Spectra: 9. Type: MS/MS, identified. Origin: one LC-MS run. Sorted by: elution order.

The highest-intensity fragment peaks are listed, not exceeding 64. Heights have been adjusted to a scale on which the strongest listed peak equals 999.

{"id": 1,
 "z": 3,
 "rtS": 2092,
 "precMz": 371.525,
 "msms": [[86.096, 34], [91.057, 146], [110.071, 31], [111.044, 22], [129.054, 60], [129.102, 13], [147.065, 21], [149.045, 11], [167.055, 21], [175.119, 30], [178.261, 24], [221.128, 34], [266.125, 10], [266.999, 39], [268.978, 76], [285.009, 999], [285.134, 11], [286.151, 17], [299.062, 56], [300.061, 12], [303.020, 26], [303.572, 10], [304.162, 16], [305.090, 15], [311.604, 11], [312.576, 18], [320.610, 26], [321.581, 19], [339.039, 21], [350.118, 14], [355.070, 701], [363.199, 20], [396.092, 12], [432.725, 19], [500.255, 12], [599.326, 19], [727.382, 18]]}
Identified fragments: 175.119 y1 +R; 363.199 y3 +ST; 500.255 y4 +H; 599.326 y5 +V; 727.382 y6 +Q; 432.725 y7^2 +H; 221.128 a2; 110.071 Imm-H
Shortlist:
1) TFHQVHSTR (prob. 0.90)

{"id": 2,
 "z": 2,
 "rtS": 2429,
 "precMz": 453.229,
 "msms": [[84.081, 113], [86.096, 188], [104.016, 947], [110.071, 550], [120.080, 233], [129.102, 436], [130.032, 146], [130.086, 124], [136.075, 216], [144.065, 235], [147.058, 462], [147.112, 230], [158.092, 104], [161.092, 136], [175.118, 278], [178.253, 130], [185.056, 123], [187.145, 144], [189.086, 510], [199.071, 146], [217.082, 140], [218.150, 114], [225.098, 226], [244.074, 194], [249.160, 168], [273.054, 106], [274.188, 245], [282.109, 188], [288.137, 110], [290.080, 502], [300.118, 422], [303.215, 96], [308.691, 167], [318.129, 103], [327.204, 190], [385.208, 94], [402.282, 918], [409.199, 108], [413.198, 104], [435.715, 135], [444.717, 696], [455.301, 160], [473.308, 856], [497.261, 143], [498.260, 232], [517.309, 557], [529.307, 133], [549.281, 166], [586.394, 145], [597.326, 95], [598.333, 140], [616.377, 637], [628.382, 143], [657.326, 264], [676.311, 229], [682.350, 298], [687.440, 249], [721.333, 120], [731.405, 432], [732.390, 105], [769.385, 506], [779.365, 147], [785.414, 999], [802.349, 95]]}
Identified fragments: 147.112 y1 +K; 303.215 y2 +R; 402.282 y3 +V; 517.309 y4 +D; 616.377 y5 +V; 308.691 y5^2; 731.405 y6 +D; 290.080 b2 +C[+71.0371]D; 129.102 y1-H2O; 130.086 y1-NH3; 147.058 a1; 444.717 precursor-NH3^2; 84.081 Imm-K-NH3
Shortlist:
1) C[+71.0371]DVDVRK (prob. 0.90)

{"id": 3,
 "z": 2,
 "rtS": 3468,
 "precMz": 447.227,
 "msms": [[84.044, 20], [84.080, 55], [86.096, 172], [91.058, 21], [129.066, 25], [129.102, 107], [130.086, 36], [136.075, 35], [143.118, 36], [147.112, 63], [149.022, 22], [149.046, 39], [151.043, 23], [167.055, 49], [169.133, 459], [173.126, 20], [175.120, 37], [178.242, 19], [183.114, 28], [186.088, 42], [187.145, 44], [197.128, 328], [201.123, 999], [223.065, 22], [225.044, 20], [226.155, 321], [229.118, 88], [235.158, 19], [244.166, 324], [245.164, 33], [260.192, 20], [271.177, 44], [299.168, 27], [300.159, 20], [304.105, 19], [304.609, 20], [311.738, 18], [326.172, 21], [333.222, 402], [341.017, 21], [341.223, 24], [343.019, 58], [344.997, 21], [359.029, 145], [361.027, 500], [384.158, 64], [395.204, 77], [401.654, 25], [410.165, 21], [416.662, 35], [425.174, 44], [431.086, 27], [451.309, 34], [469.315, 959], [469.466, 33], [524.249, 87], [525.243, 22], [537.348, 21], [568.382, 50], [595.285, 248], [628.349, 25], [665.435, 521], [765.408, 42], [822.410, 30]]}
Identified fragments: 175.120 y1 +R; 395.204 y3 +GY; 524.249 y4 +E; 595.285 y5 +A; 822.410 y8 +GGL; 129.066 b2 +AG; 186.088 b3 +G; 299.168 b4 +L; 271.177 a4; 84.044 Imm-E-H2O; 86.096 Imm-L/I; 136.075 Imm-Y
Shortlist:
1) AGGLAEGYR (prob. 0.90)

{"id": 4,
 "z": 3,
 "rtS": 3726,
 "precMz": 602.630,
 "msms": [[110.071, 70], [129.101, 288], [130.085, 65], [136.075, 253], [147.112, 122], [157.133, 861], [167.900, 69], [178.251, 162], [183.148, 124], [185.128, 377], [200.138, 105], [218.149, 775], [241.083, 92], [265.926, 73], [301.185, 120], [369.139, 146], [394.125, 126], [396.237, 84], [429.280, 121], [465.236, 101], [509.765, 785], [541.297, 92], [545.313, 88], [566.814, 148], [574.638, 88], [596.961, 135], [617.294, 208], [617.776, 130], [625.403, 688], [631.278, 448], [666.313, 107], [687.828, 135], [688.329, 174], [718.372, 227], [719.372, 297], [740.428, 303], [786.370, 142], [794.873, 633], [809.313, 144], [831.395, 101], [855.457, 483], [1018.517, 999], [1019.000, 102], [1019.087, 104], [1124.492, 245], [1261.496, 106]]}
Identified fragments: 147.112 y1 +K; 218.149 y2 +A; 541.297 y9^2; 719.372 y12^2 +DQI; 241.083 b2 +[-17.0265]-QE; 369.139 b3 +Q; 1124.492 b9; 631.278 b10^2 +H; 687.828 b11^2 +I; 794.873 b13^2 +VD; 129.101 y1-H2O; 130.085 y1-NH3; 200.138 y2-H2O; 596.961 precursor-NH3^3; 110.071 Imm-H; 688.329 b11^2 isotope
Shortlist:
1) [-17.0265]-QEQDQIRNEHIVDAK (prob. 0.99)

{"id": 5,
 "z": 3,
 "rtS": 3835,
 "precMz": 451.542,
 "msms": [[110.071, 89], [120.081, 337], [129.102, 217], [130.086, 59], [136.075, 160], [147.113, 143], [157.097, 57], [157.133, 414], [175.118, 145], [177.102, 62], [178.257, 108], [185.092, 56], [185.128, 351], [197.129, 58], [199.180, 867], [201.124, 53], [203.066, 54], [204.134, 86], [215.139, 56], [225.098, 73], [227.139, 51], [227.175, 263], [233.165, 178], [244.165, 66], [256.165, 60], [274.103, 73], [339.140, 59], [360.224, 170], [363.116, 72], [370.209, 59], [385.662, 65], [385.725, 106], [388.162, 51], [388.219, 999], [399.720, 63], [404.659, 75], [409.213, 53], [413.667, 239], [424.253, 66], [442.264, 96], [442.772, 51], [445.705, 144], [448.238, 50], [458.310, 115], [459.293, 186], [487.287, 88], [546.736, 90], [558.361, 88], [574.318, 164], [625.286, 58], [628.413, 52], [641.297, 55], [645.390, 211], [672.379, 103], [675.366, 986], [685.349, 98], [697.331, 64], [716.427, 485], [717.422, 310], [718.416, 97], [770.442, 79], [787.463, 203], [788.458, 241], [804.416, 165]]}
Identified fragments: 147.113 y1 +K; 409.213 y3 +FD; 625.286 y5 +SE; 445.705 y7^2 +HQ; 546.736 y9^2 +SD; 129.102 y1-H2O; 130.086 y1-NH3; 233.165 a2; 110.071 Imm-H; 120.081 Imm-F
Shortlist:
1) FLSDHQSEFDK (prob. 0.90)

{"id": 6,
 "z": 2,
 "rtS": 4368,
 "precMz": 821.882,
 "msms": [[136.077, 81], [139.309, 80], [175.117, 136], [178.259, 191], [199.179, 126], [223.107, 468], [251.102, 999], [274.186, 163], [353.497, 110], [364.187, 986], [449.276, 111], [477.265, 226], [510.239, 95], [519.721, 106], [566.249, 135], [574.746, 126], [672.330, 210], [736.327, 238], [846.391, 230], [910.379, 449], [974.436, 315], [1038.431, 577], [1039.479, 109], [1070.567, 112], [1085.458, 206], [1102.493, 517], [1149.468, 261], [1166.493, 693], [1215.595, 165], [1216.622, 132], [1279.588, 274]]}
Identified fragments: 175.117 y1 +R; 274.186 y2 +V; 736.327 y6; 910.379 y7 +C[+71.0371]; 1038.431 y8 +Q; 519.721 y8^2; 1166.493 y9 +Q; 1279.588 y10 +I; 251.102 b2 +SY; 364.187 b3 +L; 477.265 b4 +I; 672.330 y6-CH4SO; 974.436 y8-CH4SO; 1102.493 y9-CH4SO; 1149.468 y9-NH3; 574.746 y9-H2O^2; 223.107 a2; 449.276 a4; 136.077 Imm-Y
Shortlist:
1) SYLIQQC[+71.0371]GM[+15.9949]EEVR (prob. 0.90)

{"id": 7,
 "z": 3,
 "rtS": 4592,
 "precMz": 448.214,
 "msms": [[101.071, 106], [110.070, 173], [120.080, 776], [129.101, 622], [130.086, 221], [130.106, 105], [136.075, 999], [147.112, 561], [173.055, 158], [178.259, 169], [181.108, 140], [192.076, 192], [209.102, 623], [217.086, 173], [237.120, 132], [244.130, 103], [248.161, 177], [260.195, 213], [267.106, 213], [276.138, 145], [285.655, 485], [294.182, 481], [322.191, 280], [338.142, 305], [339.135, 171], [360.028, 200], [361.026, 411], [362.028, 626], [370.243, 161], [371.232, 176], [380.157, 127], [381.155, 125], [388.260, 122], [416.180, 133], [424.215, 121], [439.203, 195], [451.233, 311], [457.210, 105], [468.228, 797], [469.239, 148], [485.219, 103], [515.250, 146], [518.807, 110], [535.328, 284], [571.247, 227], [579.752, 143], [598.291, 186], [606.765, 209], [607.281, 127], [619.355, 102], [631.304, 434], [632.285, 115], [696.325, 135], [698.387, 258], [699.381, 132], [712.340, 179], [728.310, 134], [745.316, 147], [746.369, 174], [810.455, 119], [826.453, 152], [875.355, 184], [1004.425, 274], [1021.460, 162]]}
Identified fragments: 147.112 y1 +K; 294.182 y2 +F; 468.228 y3 +C[+71.0371]; 1021.460 y7; 579.752 y8^2 +H; 322.191 b3 +LAH; 451.233 b4 +E; 598.291 b5 +F; 712.340 b6 +N; 129.101 y1-H2O; 130.086 y1-NH3; 728.310 y5-NH3; 1004.425 y7-NH3; 571.247 y8-NH3^2; 606.765 y9-NH3^2; 110.070 Imm-H; 120.080 Imm-F; 136.075 Imm-Y; 130.106 y1-H2O isotope
Shortlist:
1) LAHEFNYC[+71.0371]FK (prob. 0.90)

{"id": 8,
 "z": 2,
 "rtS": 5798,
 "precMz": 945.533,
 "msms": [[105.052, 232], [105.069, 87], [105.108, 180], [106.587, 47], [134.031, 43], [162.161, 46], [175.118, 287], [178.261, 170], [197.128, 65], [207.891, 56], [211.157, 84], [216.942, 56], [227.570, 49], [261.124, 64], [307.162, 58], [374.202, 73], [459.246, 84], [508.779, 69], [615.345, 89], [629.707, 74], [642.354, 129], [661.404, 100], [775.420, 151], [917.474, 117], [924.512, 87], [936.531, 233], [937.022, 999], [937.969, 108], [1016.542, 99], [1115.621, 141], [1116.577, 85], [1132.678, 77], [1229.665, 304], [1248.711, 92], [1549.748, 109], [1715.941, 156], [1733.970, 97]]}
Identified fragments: 175.118 y1 +R; 661.404 y5; 1248.711 y10; 1733.970 y15; 642.354 b6; 917.474 b8 +FQ; 459.246 b8^2; 1016.542 b9 +V; 508.779 b9^2; 1115.621 b10 +V; 1229.665 b11 +N; 615.345 b11^2; 1715.941 b15; 936.531 precursor-H2O^2; 937.022 precursor-NH3^2; 261.124 PY internal
Shortlist:
1) RVLSGEFQVVNPYLLR (prob. 0.90)

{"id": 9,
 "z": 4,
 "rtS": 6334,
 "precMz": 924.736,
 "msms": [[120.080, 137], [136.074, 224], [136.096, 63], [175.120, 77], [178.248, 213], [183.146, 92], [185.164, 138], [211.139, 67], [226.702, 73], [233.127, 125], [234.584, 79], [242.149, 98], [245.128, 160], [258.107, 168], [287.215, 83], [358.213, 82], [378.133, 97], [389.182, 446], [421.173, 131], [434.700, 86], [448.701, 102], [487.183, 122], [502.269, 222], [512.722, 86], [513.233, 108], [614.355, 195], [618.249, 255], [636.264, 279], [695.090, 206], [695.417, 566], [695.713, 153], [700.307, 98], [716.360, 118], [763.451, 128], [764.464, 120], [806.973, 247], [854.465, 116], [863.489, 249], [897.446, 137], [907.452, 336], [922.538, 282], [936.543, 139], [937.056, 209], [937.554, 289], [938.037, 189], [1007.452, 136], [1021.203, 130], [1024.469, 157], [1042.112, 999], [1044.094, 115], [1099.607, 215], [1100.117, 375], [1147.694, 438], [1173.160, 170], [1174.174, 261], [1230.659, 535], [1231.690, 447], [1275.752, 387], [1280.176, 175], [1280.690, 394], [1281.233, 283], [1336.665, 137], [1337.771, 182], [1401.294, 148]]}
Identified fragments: 175.120 y1 +R; 922.538 y8; 1147.694 y10 +PK; 1275.752 y12 +GA; 763.451 y14^2 +HL; 806.973 y15^2 +S; 937.056 y17^2 +FI; 1042.112 y19^2 +PL; 695.090 y19^3; 1099.607 y20^2 +D; 1173.160 y21^2 +F; 1230.659 y22^2 +D; 258.107 b2 +QE; 421.173 b3 +Y; 636.264 b5 +TN; 618.249 b5-H2O; 242.149 LGA internal; 358.213 PLF internal; 389.182 PYQ internal; 502.269 PYQL internal; 716.360 PYQLVD internal; 120.080 Imm-F; 136.074 Imm-Y; 937.554 y17^2 isotope; 1100.117 y20^2 isotope
Shortlist:
1) QEYTNPYQLVDFDPLFISHLGAPKPLHVSLTR (prob. 0.90)

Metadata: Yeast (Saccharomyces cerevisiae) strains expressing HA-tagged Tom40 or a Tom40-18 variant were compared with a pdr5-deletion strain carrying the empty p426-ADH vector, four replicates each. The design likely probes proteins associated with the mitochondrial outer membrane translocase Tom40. The proteins had been digested by trypsin. The peptide ions were fragmented by HCD.